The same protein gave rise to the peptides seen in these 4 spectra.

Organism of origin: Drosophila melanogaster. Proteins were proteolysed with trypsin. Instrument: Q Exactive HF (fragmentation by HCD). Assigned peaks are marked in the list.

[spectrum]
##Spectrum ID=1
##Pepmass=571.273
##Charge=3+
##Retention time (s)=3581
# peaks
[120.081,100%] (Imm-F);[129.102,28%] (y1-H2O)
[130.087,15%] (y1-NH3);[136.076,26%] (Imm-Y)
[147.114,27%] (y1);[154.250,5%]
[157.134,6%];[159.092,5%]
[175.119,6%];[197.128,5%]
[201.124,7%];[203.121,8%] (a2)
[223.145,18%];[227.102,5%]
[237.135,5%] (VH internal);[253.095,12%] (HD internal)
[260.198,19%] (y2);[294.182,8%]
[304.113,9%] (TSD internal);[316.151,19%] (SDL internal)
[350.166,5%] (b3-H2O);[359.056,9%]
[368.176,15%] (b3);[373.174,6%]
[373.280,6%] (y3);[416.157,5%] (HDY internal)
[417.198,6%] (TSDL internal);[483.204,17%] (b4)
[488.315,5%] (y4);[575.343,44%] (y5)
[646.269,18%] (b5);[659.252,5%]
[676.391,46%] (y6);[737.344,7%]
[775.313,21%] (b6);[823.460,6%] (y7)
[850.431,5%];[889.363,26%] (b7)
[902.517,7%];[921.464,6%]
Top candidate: MVHDYENFTSDLLK 99%

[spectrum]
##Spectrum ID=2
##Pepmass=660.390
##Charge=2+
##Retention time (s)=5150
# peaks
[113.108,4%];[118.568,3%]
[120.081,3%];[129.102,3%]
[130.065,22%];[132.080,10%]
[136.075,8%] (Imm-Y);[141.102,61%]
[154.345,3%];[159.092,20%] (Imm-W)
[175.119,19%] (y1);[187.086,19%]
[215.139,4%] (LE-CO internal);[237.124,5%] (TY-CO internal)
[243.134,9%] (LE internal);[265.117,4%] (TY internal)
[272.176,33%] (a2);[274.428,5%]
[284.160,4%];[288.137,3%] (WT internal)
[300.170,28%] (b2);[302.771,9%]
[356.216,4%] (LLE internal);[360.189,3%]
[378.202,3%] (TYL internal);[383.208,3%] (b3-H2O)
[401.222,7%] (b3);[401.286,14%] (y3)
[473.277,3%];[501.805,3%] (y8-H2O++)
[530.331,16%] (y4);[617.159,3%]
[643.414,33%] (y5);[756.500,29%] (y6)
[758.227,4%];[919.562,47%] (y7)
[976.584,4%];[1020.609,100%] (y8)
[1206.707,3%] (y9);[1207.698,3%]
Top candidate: LWTYLLELLR 99%

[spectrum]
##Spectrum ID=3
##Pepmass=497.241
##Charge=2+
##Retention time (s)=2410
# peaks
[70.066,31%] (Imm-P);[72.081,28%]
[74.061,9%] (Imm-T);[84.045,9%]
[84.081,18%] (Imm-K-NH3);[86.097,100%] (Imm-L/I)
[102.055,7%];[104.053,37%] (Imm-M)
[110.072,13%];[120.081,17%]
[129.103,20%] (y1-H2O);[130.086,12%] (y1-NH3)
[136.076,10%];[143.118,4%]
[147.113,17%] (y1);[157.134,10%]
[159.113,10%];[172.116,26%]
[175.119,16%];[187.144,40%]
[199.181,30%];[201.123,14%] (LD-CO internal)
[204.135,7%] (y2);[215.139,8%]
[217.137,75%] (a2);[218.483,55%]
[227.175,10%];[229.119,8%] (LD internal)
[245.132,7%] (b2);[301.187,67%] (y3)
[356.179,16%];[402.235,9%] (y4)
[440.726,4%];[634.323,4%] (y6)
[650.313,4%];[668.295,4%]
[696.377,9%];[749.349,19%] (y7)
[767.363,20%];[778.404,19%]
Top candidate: MLDTMTPGK 99%

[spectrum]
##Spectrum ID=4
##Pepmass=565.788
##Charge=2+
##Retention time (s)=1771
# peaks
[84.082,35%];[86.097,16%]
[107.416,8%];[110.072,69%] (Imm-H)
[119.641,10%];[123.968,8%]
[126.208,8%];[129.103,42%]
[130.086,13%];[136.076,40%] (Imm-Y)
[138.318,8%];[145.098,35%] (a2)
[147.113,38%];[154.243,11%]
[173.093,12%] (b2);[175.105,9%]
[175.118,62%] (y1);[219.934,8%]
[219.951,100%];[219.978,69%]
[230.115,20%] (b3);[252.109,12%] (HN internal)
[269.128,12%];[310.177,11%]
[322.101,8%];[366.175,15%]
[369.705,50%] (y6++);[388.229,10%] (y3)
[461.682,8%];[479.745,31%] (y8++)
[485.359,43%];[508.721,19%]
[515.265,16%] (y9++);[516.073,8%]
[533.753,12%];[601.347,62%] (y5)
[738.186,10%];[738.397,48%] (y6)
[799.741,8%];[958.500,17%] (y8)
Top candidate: TAGYHNVNVR 99%

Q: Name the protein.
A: Spectrin beta chain (beta-Spec, Q00963).